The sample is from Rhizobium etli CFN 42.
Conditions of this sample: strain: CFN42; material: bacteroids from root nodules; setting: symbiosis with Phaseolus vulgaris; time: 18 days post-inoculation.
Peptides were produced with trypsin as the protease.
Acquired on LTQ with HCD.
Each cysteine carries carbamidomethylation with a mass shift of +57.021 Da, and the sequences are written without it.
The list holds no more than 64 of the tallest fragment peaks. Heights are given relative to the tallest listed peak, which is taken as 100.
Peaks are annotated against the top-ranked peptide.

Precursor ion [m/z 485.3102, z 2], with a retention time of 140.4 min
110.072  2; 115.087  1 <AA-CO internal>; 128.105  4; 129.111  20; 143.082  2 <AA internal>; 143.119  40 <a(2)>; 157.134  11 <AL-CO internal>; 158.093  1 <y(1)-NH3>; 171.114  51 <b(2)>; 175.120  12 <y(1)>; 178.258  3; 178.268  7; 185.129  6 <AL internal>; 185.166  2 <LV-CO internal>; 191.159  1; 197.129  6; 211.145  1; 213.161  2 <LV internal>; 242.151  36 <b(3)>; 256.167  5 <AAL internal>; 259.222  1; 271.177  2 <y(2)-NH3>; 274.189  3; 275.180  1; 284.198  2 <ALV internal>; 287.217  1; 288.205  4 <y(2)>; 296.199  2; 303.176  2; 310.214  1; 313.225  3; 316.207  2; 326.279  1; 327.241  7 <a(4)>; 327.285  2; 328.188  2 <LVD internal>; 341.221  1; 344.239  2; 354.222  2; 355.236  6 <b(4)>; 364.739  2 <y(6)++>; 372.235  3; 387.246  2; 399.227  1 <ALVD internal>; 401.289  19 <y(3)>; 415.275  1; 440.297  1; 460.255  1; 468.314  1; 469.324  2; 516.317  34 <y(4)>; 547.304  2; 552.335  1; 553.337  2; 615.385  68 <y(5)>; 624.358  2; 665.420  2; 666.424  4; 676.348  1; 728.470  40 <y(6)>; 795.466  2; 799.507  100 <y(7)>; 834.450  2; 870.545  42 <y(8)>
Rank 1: VAALVDLLR (confident, 99%)
Modifications: none
Formula: C44H80N12O12
Bond coverage: 8 of 8
Source protein: Hypothetical conserved protein (RHE_CH01243, Q2KAT8)
Protein positions: 58-66
Protein's organism: Rhizobium etli
Residues whose order the peaks leave open: none